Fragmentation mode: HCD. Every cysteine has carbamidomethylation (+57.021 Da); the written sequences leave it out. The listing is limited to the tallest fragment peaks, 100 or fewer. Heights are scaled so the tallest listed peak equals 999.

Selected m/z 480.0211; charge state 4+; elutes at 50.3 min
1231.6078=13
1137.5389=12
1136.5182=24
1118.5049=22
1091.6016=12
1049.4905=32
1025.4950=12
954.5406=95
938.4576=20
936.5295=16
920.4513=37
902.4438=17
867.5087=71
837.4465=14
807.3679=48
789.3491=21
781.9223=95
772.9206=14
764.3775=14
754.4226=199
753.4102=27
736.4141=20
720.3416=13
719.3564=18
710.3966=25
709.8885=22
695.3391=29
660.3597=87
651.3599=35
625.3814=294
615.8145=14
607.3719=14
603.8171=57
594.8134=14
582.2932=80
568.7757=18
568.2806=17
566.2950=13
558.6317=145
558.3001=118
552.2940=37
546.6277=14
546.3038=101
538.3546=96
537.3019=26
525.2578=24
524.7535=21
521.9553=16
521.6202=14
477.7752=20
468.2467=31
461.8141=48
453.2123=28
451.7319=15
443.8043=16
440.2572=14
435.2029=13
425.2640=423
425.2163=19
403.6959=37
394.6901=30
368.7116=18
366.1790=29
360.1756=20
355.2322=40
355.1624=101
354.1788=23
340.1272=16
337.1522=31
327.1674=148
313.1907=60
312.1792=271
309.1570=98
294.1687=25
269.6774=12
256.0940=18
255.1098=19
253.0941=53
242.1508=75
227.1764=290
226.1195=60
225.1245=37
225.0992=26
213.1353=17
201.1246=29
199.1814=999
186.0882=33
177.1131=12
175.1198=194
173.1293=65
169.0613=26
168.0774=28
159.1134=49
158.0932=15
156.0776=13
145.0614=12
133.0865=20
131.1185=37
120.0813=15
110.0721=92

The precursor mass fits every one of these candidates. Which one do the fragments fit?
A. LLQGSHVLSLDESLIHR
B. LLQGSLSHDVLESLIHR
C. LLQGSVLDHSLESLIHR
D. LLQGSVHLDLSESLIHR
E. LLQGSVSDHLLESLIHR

Candidate C, LLQGSVLDHSLESLIHR.

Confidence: 99%
Marked peaks:
110.0721	imm. H
145.0614	int(GS)
158.0932	y1-17
173.1293	int(SL-28)
175.1198	y1
186.0882	int(QG)
199.1814	a2
201.1246	int(SL)
213.1353	y3^2
225.0992	int(HS)
227.1764	b2
242.1508	int(LQ)
253.0941	int(DH)
269.6774	y4^2
294.1687	y2-18
312.1792	y2
313.1907	y5^2
340.1272	int(DHS)
355.2322	b3
366.1790	int(LDH)
368.7116	y6-18^2
425.2640	y3
453.2123	int(LDHS)
477.7752	y8^2
521.6202	y14^3
521.9553	y14^3+i
537.3019	y9-18^2
546.3038	y9^2
594.8134	y10-18^2
603.8171	y10^2
607.3719	y5-18
625.3814	y5
651.3599	y11-18^2
660.3597	y11^2
709.8885	y12^2
710.3966	y12^2+i
736.4141	y6-18
753.4102	y13^2
754.4226	y6
772.9206	y14-18^2
781.9223	y14^2
867.5087	y7
936.5295	y8-18
954.5406	y8
1091.6016	y9